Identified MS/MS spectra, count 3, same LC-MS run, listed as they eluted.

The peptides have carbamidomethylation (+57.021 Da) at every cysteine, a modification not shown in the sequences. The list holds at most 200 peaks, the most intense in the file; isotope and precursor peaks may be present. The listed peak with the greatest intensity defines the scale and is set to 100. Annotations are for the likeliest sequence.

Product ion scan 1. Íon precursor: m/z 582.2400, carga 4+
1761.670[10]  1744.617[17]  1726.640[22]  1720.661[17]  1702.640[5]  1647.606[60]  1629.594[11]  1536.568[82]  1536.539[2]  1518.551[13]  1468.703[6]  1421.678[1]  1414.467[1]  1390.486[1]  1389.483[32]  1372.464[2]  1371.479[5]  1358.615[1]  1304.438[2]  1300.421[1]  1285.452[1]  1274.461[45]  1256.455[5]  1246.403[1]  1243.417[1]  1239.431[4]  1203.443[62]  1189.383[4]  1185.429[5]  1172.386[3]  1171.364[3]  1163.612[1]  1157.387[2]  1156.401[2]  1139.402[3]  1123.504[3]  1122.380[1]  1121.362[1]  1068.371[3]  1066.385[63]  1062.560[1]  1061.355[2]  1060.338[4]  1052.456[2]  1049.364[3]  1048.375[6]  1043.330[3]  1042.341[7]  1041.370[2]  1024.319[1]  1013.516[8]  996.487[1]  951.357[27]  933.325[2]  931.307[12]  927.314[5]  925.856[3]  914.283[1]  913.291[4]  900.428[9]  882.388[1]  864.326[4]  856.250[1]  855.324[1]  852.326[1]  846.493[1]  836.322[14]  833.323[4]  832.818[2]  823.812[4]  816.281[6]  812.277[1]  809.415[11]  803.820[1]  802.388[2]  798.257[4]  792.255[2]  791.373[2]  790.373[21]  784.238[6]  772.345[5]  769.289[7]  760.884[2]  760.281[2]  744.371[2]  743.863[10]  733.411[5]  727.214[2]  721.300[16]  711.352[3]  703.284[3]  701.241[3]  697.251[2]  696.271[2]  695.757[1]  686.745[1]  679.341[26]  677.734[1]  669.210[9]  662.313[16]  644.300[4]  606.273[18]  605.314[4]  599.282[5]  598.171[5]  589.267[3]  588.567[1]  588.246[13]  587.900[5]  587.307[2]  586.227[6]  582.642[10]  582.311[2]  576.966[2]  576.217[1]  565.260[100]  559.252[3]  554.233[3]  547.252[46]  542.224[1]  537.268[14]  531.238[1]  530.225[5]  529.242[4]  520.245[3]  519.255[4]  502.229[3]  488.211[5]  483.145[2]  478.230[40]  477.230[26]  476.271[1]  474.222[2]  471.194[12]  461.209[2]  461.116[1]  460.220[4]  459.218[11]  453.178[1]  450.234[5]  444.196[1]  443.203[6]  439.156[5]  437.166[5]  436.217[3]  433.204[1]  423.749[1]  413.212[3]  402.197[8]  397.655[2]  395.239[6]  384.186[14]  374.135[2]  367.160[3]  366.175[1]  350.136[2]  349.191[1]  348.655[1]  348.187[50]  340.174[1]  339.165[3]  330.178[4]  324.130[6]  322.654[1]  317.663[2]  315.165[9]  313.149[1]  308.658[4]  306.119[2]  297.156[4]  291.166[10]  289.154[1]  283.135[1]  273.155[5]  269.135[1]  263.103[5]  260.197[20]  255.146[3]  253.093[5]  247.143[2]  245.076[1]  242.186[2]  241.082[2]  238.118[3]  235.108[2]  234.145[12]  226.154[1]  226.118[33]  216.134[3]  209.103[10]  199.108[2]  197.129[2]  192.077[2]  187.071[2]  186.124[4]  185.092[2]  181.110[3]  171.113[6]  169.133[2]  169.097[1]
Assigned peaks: y2 234.145; y3 291.166; y4 348.187; y5 477.230; y6 606.273; y7 721.300; y8 836.322; y9 951.357; y10 1066.385; y11 1203.443; y14 1536.568; y15++ 832.818; y16 1761.670; y16+++ 587.900; b2 186.124; b3 315.165; b4 478.230; b5 565.260; b5++ 283.135; b6 662.313; b7 790.373; b9 1052.456; b10 1123.504; b15 1720.661; y2-H2O 216.134; y3-H2O 273.155; y4-H2O 330.178; y5-H2O 459.218; y7-H2O 703.284; y10-H2O 1048.375; y11-H2O 1185.429; y12-H2O 1256.455; y13-H2O 1371.479; y13-NH3 1372.464; y13-NH3++ 686.745; y14-H2O 1518.551; y14-NH3++ 760.281; y15-NH3 1647.606; y15-H2O++ 823.812; b2-NH3 169.097; b3-H2O 297.156; b5-H2O 547.252; b6-H2O 644.300; b6-H2O++ 322.654; b15-NH3++ 852.326; a4 450.234; a5 537.268; int(SP) 185.092; int(GE) 187.071; int(AH) 209.103; int(PQ) 226.118; int(FD-CO) 235.108; int(DE) 245.076; int(HD) 253.093; int(FD) 263.103; int(SPQ) 313.149; int(DAH) 324.130; int(GEY) 350.136; int(GEYS) 437.166; int(DAHD) 439.156; int(SPQF) 460.220; int(DDDD) 461.116; int(HDDD) 483.145; int(PQFD) 488.211; int(PQFDA) 559.252; y4 13C 349.191; b7 13C 791.373
Interpretation: KGEYSPQFDAHDDDDEEGGSK
Conf.: 99%
From protein: DUF7918 domain-containing protein (SMACR_03396, A0A8S8ZWK4) | Protein positions: 12-32 | Taxon: Sordaria macrospora
Probably mixed in: KPVEETSEIKETDLK (3+), giving b2 226.154; y2 260.197; y4 476.271; y5 605.314; y6 733.411; y7 846.493; b8 900.428; b9 1013.516; y9 1062.560; y10 1163.612

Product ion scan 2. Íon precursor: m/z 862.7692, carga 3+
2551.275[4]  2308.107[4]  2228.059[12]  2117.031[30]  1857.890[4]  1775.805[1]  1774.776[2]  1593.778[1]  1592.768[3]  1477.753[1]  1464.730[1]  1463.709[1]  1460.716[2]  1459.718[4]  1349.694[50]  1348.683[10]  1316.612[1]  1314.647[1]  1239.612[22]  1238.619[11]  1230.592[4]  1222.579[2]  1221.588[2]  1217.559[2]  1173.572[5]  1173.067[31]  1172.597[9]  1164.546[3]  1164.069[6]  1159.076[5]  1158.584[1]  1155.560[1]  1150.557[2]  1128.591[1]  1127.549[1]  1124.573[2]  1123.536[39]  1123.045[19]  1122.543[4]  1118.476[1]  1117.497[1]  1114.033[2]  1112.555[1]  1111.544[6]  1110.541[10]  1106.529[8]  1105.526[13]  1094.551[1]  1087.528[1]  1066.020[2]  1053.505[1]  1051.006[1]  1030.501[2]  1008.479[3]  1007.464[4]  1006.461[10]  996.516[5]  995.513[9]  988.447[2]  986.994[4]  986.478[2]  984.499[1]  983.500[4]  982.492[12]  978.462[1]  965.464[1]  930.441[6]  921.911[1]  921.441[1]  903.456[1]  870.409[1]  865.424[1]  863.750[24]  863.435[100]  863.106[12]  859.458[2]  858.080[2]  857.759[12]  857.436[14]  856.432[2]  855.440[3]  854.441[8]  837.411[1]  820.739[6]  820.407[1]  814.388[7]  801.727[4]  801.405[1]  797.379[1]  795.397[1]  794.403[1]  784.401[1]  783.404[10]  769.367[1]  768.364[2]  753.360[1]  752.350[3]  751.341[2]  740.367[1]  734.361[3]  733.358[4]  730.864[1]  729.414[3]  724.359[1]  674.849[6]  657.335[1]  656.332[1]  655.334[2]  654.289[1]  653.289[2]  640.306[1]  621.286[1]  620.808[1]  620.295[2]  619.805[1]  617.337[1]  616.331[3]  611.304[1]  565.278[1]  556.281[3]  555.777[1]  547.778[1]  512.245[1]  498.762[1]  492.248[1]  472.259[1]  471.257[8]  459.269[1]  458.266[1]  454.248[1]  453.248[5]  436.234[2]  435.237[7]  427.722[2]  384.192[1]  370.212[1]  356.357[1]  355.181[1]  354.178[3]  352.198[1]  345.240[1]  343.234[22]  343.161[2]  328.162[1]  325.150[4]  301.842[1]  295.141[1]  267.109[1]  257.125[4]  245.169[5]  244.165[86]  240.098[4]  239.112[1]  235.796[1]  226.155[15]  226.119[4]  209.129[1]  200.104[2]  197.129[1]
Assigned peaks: y2 244.165; y3 343.234; y4 458.266; y6 616.331; y7 729.414; y9 995.513; y12 1348.683; y12++ 674.849; b4 370.212; b5 471.257; b7 655.334; b8 783.404; b9 854.441; b9++ 427.722; b10 982.492; b11 1110.541; b11++ 555.777; b12 1238.619; b12++ 619.805; b14 1463.709; b17 1857.890; b21++ 1122.543; y2-H2O 226.155; y13-NH3 1459.718; y14-NH3++ 794.403; b4-H2O 352.198; b5-H2O 453.248; b9-NH3 837.411; b10-NH3 965.464; b12-NH3 1221.588; b12-NH3++ 611.304; b21-NH3++ 1114.033; int(QAQ) 328.162; int(GPST) 343.161; int(QQP) 354.178; int(PSQAQ) 512.245; int(PSQAQQ) 640.306; int(PQQHEL) 733.358; y2 13C 245.169; int(QQP) 13C 355.181; b5-H2O 13C 454.248; y4 13C 459.269; b5 13C 472.259; y6 13C 617.337; b7 13C 656.332; b7 13C2 657.335; int(PQQHEL) 13C 734.361; b8 13C 784.401; b9 13C 855.440; b10 13C 983.500; b10 13C2 984.499; y9 13C 996.516; b11 13C 1111.544; b11 13C2 1112.555; y13-NH3 13C 1460.716
Interpretation: KGPSTPSQAQQQPQQHELSADVPK
Conf.: 99%
From protein: Uncharacterized protein (SMACR_08244, A0A8S8ZPA0) | Protein positions: 241-264 | Taxon: Sordaria macrospora

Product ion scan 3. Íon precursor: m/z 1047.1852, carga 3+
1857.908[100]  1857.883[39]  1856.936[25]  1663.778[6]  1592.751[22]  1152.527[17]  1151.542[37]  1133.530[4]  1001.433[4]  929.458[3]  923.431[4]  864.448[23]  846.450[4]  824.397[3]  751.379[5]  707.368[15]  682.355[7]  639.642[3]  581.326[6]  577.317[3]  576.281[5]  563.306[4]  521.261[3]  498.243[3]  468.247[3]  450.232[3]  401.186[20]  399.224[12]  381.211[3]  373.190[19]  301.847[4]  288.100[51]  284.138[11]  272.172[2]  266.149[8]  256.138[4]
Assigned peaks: y5 521.261; y8 824.397; y11 1151.542; y11++ 576.281; y16 1592.751; y17 1663.778; y19 1857.908; y19++ 929.458; b2 288.100; b3 401.186; b4 498.243; y11-H2O 1133.530; b10-NH3 1152.527; a3 373.190; int(PPA) 266.149; int(PW) 284.138; int(PTLS) 399.224; int(PPAPS) 450.232; int(PWPTLS) 682.355
Interpretation: [+42.0106]-MNIPWPTLSSIPPAPSSGLPTETTTDTTGK
Conf.: 90%
From protein: CENP-V/GFA domain-containing protein (SMACR_02738, A0A8S9A022) | Protein positions: 1-30 | Taxon: Sordaria macrospora

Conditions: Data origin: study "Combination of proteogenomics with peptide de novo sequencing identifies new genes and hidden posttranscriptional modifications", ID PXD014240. The material is from Sordaria macrospora. Sample conditions: strain: R19027 (wild type); genotype: wild type; genome: PRJNA391581; material: mycelium; time: 7 days; medium: BMM liquid medium; method: trypsin digestion, pH 8. Enzyme: trypsin.